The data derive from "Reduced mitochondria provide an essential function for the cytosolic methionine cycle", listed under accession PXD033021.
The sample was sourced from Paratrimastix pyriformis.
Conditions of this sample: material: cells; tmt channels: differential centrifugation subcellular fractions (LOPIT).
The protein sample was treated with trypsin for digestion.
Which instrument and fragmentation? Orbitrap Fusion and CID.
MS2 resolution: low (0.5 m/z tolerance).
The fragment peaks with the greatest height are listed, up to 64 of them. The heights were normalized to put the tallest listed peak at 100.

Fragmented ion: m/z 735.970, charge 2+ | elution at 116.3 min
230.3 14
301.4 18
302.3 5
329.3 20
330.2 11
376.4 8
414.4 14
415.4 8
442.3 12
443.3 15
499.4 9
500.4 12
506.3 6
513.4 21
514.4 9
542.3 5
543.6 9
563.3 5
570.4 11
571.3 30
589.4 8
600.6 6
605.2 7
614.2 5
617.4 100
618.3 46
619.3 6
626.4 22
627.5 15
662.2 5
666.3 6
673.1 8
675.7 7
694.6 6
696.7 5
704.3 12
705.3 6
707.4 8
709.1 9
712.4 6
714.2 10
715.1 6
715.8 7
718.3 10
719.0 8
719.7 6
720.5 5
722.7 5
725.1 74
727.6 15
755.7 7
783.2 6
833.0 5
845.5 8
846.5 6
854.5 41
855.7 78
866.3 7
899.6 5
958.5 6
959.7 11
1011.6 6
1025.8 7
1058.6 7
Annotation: y1 (376.4), y4 (617.4), y6 (845.5), y7 (958.5), b1 (301.4), b2 (414.4), b3 (513.4), b4 (626.4), b6 (854.5), b3 isotope (514.4), y4 isotope (618.3)
ID: [TMT6plex]-AIVLLDPSGK[TMT6plex] (prob. 0.98)
Modified residues: a TMT 6/10/11-plex tag on the N-terminus and a TMT 6/10/11-plex tag on K10
Elemental formula: C62[13C]8H121N13[15N]2O18
Calculated mass: 1469.9223 Da
Explained intensity: 33%
Source protein: Coatomer subunit zeta (PAPYR_1761, A0ABQ8US36)
Observed mass: 1469.925 Da
Residues whose order the peaks leave open: L5-D6, P7-G9